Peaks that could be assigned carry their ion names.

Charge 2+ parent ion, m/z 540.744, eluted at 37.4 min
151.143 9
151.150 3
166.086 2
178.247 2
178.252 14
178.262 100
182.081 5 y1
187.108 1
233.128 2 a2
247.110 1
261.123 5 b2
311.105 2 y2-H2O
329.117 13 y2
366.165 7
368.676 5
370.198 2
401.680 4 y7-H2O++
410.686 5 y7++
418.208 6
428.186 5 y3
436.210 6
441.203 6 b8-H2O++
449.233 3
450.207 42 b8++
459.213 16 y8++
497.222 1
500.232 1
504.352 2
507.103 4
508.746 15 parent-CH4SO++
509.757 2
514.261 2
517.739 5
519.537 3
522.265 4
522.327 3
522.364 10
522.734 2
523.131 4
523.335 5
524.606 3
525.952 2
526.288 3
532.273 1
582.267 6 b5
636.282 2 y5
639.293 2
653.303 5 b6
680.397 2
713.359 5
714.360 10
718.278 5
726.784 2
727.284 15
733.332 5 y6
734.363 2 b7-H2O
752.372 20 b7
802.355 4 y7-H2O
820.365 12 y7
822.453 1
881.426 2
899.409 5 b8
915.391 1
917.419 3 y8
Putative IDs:
* YPSPHAVM[Oxidation]Y: 99%
Calculated monoisotopic mass: 1079.4746 Da
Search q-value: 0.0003
Species: Homo sapiens

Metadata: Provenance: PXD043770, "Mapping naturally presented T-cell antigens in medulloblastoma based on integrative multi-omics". Species: Homo sapiens. The peptides were not produced by a protease digestion step. The spectra come from Orbitrap Fusion Lumos, and fragmentation was by CID.